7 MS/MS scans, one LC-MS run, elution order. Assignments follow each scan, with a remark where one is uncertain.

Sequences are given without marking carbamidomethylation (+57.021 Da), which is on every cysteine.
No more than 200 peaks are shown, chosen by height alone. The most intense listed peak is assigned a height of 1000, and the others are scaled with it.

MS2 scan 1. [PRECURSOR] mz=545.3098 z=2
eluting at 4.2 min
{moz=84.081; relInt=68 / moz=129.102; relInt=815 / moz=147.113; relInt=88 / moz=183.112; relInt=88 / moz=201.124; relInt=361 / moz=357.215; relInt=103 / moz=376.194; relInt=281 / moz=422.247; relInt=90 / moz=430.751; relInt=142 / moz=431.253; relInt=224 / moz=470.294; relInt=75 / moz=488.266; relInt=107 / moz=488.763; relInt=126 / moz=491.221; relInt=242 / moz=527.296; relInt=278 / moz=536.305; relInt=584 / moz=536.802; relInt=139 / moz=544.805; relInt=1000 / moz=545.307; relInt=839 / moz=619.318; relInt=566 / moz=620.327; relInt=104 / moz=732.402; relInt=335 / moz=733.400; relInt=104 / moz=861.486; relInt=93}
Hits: unassigned

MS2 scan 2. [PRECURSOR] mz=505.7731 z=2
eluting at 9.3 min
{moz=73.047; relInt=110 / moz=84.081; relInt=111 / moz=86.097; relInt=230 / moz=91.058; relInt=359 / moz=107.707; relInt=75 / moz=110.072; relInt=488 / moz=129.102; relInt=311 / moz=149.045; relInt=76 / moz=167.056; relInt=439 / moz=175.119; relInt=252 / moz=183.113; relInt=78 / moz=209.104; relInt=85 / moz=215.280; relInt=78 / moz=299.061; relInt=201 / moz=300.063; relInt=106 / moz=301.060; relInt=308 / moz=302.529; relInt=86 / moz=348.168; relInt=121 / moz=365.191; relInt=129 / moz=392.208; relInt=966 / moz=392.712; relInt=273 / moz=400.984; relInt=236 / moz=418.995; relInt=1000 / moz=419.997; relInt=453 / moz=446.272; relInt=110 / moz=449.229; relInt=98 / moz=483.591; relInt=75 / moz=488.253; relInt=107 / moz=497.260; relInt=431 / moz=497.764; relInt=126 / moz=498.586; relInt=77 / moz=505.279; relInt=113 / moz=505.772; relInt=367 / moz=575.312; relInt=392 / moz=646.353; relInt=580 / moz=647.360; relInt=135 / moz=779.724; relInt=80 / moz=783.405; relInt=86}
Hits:
1. LNHAEVTAR (prob. 98%)
Protein: Uncharacterized protein (FRAAL2882, Q0RLS8) | Residues the ladder does not order: V6-A8
Identified fragments:
* 86.097 = Imm-L/I
* 110.072 = Imm-H
* 175.119 = y1
* 209.104 = int(HA)
* 348.168 = b3-NH3
* 365.191 = b3
* 392.208 = y7 2+
* 392.712 = y7 2+ M+1
* 446.272 = y4
* 449.229 = y8 2+
* 497.260 = precursor-NH3 2+
* 497.764 = precursor-NH3 2+ M+1
* 505.772 = precursor 2+
* 575.312 = y5
* 646.353 = y6
* 647.360 = y6 M+1
* 783.405 = y7

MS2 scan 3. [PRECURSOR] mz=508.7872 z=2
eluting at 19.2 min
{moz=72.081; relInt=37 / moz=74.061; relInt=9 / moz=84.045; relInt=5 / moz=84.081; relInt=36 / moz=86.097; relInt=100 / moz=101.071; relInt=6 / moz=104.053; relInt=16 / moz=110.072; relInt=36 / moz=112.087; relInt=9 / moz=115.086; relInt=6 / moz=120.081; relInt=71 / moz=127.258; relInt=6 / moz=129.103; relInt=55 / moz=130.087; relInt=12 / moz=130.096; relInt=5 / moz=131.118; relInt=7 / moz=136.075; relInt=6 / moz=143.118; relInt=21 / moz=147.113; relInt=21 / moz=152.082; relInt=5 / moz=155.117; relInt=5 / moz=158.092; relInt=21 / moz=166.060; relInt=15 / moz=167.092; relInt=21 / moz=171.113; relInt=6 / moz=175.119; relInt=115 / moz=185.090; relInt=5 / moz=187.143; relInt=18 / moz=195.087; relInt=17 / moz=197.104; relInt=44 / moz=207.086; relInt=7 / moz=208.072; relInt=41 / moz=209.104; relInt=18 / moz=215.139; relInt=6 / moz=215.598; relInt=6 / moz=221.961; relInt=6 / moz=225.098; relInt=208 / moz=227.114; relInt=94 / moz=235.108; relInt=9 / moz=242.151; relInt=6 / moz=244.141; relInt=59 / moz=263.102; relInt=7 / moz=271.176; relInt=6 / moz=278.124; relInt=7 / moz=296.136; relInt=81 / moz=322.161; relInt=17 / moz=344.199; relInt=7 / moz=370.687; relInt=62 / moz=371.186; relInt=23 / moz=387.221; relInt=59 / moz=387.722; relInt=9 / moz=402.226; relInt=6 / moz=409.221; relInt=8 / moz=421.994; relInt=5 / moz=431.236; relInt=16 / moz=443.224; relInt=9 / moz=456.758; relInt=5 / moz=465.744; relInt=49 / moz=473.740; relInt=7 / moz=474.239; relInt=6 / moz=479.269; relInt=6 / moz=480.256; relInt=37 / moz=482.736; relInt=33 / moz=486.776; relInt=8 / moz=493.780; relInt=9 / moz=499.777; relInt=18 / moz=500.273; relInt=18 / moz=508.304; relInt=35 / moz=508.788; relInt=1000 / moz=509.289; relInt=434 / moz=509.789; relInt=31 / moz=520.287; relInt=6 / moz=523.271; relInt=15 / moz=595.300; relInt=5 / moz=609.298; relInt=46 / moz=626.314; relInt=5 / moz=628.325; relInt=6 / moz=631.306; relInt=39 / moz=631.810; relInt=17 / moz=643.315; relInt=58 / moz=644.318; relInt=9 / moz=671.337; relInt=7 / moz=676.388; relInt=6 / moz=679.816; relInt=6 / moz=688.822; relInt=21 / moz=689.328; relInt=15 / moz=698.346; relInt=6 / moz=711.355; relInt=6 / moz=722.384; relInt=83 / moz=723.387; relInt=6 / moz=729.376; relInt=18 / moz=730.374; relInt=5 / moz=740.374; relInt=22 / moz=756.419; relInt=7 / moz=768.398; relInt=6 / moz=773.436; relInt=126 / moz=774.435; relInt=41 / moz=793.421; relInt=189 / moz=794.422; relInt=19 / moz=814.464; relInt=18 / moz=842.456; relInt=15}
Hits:
1. SRPGVMTIR (prob. 80%)
Identified fragments:
* 72.081 = Imm-V
* 74.061 = Imm-T
* 86.097 = Imm-L/I
* 104.053 = Imm-M
* 112.087 = Imm-R-NH3
* 158.092 = y1-NH3
* 175.119 = y1
* 227.114 = b2-NH3
* 244.141 = b2
* 271.176 = y2-NH3
* 387.221 = y7 2+
* 387.722 = y7 2+ M+1
* 456.758 = y8-NH3 2+
* 479.269 = b5-H2O
* 480.256 = b5-NH3
* 500.273 = precursor-NH3 2+
* 508.788 = precursor 2+
* 509.289 = precursor 2+ M+1
* 509.789 = precursor 2+ M+2
* 520.287 = y4
* 628.325 = b6
* 676.388 = y6
* 711.355 = b7-H2O
* 729.376 = b7
* 730.374 = b7 M+1
* 773.436 = y7
* 774.435 = y7 M+1
* 814.464 = a8
* 842.456 = b8

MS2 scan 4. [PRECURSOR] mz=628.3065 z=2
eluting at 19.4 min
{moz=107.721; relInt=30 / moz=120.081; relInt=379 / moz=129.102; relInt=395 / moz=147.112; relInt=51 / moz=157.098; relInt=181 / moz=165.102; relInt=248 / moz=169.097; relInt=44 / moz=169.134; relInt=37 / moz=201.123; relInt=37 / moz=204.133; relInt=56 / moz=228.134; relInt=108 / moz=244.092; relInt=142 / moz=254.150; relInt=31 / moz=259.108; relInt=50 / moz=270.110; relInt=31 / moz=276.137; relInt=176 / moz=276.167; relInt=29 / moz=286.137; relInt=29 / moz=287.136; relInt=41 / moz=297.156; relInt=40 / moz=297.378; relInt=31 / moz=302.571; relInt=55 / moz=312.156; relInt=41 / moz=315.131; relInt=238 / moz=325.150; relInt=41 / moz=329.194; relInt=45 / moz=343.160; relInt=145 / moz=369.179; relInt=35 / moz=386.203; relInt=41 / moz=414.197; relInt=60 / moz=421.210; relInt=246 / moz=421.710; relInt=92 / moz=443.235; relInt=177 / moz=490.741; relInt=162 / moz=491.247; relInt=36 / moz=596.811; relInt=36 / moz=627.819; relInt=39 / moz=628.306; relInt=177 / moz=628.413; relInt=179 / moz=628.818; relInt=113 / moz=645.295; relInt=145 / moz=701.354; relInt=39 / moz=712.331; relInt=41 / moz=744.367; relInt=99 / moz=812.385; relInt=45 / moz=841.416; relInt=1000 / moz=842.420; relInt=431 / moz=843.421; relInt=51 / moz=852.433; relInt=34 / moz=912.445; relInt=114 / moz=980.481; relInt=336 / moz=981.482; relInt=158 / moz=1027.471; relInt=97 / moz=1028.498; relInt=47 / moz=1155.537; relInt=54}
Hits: no confident match

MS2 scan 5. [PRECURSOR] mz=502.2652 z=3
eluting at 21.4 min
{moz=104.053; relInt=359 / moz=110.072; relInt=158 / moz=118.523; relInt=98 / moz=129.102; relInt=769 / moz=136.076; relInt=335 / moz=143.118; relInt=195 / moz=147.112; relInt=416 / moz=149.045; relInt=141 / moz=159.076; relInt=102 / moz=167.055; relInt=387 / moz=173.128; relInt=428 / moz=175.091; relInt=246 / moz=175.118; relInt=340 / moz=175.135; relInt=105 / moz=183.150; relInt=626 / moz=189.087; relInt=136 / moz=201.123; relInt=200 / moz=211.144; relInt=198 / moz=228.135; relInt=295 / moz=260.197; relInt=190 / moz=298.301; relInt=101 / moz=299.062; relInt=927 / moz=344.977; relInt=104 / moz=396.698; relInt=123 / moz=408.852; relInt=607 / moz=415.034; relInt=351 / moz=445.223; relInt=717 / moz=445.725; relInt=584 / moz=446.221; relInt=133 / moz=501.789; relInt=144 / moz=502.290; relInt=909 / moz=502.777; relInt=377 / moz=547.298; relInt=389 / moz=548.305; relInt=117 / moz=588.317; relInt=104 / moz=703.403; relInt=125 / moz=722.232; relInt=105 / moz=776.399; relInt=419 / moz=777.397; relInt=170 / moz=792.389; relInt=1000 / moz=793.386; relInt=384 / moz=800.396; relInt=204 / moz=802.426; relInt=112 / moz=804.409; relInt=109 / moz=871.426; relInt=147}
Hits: unassigned

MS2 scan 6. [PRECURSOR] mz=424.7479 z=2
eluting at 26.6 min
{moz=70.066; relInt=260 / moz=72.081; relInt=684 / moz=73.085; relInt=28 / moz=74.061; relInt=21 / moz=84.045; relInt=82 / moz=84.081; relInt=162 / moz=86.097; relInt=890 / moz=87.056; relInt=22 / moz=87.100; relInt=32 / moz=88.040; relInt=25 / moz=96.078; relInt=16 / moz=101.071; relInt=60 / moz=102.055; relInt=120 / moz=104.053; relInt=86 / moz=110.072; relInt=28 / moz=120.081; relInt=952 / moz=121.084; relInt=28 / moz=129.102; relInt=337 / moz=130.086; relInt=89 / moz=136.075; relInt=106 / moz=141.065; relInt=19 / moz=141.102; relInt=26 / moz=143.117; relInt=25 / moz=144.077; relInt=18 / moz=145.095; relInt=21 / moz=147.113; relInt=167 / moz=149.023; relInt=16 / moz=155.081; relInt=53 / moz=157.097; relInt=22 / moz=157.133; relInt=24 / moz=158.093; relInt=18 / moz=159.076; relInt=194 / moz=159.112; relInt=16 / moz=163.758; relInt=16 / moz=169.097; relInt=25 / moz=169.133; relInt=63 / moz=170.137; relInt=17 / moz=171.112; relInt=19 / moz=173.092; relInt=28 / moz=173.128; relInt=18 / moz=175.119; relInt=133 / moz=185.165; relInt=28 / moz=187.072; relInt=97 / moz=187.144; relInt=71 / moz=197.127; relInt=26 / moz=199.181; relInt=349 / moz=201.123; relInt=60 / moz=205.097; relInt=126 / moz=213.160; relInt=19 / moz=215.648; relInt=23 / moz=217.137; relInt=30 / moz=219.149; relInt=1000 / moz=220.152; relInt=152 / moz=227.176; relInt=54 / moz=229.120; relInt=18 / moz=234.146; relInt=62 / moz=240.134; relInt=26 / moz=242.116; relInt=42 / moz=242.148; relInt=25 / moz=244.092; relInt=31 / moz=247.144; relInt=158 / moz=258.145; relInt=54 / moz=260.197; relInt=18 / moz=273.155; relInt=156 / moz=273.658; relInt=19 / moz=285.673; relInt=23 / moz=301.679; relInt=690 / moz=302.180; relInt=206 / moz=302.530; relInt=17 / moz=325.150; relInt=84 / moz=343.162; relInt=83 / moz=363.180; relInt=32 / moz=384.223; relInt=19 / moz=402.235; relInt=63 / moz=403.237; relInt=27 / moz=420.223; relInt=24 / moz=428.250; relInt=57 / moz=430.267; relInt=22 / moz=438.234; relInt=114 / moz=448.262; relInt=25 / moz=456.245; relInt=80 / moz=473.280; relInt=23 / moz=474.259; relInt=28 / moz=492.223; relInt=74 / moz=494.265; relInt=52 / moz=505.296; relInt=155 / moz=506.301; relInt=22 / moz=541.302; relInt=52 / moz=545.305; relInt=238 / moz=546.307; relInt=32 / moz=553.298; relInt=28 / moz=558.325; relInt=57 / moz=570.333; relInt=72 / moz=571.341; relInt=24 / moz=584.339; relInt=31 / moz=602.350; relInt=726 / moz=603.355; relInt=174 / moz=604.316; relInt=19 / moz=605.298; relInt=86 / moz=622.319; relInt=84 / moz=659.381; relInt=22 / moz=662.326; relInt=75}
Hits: unassigned

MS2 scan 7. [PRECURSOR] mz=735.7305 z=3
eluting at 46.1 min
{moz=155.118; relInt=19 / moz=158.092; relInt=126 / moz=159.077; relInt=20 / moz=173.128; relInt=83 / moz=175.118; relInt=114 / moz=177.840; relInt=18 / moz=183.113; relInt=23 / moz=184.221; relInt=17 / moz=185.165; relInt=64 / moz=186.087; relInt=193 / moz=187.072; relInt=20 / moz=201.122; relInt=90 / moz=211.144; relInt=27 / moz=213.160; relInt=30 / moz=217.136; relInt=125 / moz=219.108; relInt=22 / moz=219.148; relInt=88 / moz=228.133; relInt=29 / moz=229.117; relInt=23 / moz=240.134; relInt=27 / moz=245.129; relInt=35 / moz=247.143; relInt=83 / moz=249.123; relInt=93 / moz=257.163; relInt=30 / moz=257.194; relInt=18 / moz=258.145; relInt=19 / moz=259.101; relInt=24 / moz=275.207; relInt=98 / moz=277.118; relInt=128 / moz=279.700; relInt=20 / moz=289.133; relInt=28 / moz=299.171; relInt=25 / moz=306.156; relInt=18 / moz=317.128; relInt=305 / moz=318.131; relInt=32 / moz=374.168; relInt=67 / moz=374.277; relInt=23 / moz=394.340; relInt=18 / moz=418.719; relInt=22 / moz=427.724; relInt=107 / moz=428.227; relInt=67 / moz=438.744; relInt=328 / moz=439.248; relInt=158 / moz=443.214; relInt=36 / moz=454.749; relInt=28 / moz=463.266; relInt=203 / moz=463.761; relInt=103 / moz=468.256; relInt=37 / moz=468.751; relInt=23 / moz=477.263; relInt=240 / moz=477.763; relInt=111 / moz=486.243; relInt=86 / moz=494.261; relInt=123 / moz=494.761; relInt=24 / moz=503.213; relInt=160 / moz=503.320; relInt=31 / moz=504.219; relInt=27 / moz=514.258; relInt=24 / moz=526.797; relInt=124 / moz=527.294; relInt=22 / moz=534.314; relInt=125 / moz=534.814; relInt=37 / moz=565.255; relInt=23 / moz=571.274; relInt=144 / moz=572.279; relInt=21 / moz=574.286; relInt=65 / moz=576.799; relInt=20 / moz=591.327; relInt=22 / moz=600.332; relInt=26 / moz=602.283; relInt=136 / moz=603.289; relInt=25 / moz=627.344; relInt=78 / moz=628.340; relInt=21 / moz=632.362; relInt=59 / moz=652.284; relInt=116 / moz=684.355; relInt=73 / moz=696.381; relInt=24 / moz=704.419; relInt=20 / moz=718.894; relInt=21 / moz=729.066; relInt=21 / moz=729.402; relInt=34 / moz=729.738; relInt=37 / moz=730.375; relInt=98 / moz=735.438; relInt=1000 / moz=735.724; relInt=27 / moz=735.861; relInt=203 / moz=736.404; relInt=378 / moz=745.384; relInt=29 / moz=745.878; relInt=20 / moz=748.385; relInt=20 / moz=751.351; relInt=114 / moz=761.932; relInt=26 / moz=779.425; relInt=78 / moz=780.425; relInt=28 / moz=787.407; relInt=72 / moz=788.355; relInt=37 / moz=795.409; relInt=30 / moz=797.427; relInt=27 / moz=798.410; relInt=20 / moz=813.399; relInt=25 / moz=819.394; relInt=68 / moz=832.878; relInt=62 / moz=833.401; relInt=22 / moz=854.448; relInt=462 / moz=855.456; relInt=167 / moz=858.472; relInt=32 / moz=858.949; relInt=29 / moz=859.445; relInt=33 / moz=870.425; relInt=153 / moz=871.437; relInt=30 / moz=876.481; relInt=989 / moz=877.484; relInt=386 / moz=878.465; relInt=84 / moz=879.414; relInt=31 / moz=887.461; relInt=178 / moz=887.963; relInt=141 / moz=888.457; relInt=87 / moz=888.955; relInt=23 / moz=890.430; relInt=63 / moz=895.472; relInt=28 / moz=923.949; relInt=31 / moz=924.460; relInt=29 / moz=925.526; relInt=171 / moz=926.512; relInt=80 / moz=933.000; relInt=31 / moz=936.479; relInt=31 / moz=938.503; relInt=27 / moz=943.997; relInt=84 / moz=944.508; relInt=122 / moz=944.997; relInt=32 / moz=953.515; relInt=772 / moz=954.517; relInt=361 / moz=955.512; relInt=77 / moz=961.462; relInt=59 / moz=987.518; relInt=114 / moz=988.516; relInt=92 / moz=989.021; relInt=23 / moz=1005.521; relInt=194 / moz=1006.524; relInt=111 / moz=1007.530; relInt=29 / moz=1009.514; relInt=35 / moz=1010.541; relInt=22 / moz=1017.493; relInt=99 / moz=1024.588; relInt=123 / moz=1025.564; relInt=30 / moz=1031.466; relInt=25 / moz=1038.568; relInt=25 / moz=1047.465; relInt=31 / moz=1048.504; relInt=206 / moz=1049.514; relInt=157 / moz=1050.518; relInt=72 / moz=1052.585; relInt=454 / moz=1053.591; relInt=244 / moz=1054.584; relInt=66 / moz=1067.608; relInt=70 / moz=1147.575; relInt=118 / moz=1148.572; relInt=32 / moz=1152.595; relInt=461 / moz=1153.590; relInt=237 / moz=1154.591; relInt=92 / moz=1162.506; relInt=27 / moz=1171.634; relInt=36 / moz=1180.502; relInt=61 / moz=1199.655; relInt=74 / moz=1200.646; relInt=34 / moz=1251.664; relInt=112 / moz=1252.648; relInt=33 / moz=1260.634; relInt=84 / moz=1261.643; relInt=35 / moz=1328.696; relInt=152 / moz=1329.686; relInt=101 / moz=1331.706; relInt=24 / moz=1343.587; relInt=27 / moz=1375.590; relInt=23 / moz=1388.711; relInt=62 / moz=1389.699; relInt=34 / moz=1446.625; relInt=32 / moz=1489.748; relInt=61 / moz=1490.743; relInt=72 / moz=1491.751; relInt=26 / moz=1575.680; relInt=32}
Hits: no reliable match

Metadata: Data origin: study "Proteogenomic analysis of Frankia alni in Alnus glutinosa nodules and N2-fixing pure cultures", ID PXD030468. Sampled organism(s): Frankia alni. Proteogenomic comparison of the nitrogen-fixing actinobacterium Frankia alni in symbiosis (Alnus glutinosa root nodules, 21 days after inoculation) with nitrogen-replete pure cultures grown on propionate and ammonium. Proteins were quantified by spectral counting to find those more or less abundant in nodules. Recorded for this sample: strain: ACN14a. Proteolysis: trypsin. Acquisition was done on Q Exactive HF.